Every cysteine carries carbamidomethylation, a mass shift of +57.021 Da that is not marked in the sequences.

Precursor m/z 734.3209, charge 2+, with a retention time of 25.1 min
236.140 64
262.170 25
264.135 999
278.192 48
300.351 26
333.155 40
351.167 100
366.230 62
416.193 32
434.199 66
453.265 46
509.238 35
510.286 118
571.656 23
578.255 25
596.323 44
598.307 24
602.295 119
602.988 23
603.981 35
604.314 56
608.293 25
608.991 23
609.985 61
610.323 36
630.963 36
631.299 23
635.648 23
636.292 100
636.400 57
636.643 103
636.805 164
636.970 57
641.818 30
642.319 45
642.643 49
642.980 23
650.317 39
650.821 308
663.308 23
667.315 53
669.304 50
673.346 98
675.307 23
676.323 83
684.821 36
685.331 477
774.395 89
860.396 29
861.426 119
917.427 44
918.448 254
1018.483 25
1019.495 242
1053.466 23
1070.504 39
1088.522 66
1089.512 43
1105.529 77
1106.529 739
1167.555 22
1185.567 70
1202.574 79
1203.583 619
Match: S(+79.97)PPSTGSTYGSSQK(+4.03)
Assignment confidence: 99%
Next best: nothing close
Modifications: phosphorylation on S1 and a SILAC label on K14
Monoisotopic mass: 1466.6228 Da
Precursor mass error: +3.0 ppm
Intensity explained: 71%
Bonds covered: 11 of 13
Source protein: Thyroid hormone receptor-associated protein 3 (THRAP3, Q9Y2W1)
Location: 320-333
Species: Homo sapiens
Precursor neutral mass: 1466.627 Da
Fragment annotation:
236.140 64 ?
262.170 25 y2-NH3
264.135 999 b3-H3PO4
278.192 48 ?
300.351 26 ?
333.155 40 ?
351.167 100 b4-H3PO4
366.230 62 y3
416.193 32 ?
434.199 66 ?
453.265 46 y4
509.238 35 b6-H3PO4
510.286 118 y5
571.656 23 ?
578.255 25 ?
596.323 44 ?
598.307 24 ?
602.295 119 y12(2+)
602.988 23 ?
603.981 35 ?
604.314 56 ?
608.293 25 ?
608.991 23 ?
609.985 61 ?
610.323 36 ?
630.963 36 ?
631.299 23 ?
635.648 23 ?
636.292 100 ?
636.400 57 ?
636.643 103 ?
636.805 164 ?
636.970 57 ?
641.818 30 y13-H2O(2+)
642.319 45 y13-H2O(2+) isotope
642.643 49 ?
642.980 23 ?
650.317 39 ?
650.821 308 y13(2+)
663.308 23 ?
667.315 53 ?
669.304 50 ?
673.346 98 y6
675.307 23 ?
676.323 83 ?
684.821 36 ?
685.331 477 p-H3PO4(2+)
774.395 89 y7
860.396 29 ?
861.426 119 y8
917.427 44 ?
918.448 254 y9
1018.483 25 ?
1019.495 242 y10
1053.466 23 ?
1070.504 39 ?
1088.522 66 y11-H2O
1089.512 43 y11-NH3
1105.529 77 ?
1106.529 739 y11
1167.555 22 ?
1185.567 70 y12-H2O
1202.574 79 ?
1203.583 619 y12

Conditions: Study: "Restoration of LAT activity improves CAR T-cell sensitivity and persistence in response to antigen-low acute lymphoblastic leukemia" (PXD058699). organism=Homo sapiens. Sample details: strain: Jurkat (CD22BBz CAR clone) co-incubated with NALM6; material: cells; time: 15 min co-incubation; extract: phosphopeptides (TiO2 and Fe-NTA enrichment); fraction: high pH fraction 11. Proteins were cut into peptides with trypsin. The instrument was Q Exactive HF-X, and the fragmentation method was HCD.